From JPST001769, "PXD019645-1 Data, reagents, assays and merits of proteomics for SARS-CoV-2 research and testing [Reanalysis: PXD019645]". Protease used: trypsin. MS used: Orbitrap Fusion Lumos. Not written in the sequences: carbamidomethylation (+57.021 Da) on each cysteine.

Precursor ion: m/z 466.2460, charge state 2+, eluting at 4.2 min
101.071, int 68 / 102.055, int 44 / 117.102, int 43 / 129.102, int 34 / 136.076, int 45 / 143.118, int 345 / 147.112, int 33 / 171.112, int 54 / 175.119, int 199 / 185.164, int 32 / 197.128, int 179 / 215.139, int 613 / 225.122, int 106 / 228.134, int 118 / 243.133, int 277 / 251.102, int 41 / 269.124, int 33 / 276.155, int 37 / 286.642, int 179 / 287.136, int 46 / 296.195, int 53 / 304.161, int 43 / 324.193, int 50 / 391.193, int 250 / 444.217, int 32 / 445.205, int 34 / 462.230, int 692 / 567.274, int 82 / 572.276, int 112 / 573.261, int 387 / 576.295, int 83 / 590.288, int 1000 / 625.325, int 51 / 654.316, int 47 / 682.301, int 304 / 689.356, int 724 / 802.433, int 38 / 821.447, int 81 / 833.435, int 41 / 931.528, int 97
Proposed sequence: ELVQASER, confident
Molecular formula: C38H66N12O15
Theoretical neutral mass: 930.4771 Da
Precursor error: +0.4 ppm
Explained intensity: 74%
Backbone bonds with an ion: 7 of 7
Measured neutral mass: 930.477 Da
Order taken from the database: none
Assignments:
101.071, int 68 "imm Q" / 102.055, int 44 "a1" / 117.102, int 43 "none" / 129.102, int 34 "none" / 136.076, int 45 "none" / 143.118, int 345 "none" / 147.112, int 33 "none" / 171.112, int 54 "none" / 175.119, int 199 "y1" / 185.164, int 32 "none" / 197.128, int 179 "none" / 215.139, int 613 "a2" / 225.122, int 106 "b2-18" / 228.134, int 118 "VQ internal" / 243.133, int 277 "b2" / 251.102, int 41 "none" / 269.124, int 33 "none" / 276.155, int 37 "none" / 286.642, int 179 "y5-18^2+" / 287.136, int 46 "y2-17" / 296.195, int 53 "none" / 304.161, int 43 "y2" / 324.193, int 50 "b3-18" / 391.193, int 250 "y3" / 444.217, int 32 "y4-18" / 445.205, int 34 "y4-17" / 462.230, int 692 "y4" / 567.274, int 82 "none" / 572.276, int 112 "y5-18" / 573.261, int 387 "y5-17" / 576.295, int 83 "none" / 590.288, int 1000 "y5" / 625.325, int 51 "none" / 654.316, int 47 "none" / 682.301, int 304 "none" / 689.356, int 724 "y6" / 802.433, int 38 "y7" / 821.447, int 81 "none" / 833.435, int 41 "none" / 931.528, int 97 "none"